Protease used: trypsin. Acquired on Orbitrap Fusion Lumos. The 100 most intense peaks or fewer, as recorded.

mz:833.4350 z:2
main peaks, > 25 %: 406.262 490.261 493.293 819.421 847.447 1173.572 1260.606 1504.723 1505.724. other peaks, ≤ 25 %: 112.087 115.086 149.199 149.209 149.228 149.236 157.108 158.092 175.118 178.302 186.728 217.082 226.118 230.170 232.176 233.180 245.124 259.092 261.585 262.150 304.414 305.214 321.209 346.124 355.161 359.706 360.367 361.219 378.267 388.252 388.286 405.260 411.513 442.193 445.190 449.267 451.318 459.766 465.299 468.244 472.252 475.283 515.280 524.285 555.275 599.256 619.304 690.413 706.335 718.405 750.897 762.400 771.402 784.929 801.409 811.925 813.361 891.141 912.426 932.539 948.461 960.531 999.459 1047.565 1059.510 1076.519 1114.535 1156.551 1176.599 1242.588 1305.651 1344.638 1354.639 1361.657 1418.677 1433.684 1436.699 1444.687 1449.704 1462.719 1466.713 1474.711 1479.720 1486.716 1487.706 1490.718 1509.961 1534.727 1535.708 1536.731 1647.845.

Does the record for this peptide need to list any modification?
Reportable modification: yes; a TMTpro tag on the N-terminus.

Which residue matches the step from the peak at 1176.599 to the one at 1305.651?
The step is 129.052; glutamate (E) has residue mass 129.043 and matches it.

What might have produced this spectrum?
[TMTpro]-TSPQELSEEVSR
Match confidence: secure, 99%

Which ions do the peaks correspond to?
1173.572 (y10); 819.421 (y7); 493.293 (b2); 1260.606 (y11); 847.447 (b5); 406.262 (b1); 490.261 (y4); 175.118 (y1); 361.219 (y3); 355.161 (internal-PQE); 718.405 (b4); 305.214 (intact tag); 948.461 (y8); 706.335 (y6); 960.531 (b6); 226.118 (internal-PQ); 245.124 (y2-17); 1305.651 (b9); 555.275 (internal-PQELS); 468.244 (internal-PQEL); 378.267 (a1); 346.124 (internal-SEE); 465.299 (a2); 262.150 (y2); 158.092 (y1-17); 475.283 (b2-18); 1242.588 (y11-18); 619.304 (y5); 1156.551 (y10-17); 1176.599 (b8); 801.409 (y7-18); 1474.711 (b11-17); 442.193 (internal-SPQE); 1076.519 (y9); 472.252 (y4-18); 1047.565 (b7); 157.108 (y1-18); 112.087 (immonium R-17); 445.190 (internal-SEEV); 217.082 (internal-SE); 690.413 (a4); 932.539 (a6); 259.092 (internal-EE)

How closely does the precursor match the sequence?
theoretical_mz=833.4344; error=+0.8 ppm.

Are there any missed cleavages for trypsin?
None present.

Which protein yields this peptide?
E3 ubiquitin-protein ligase NEDD4-like (Nedd4l, Q8CFI0), residues 331 to 342.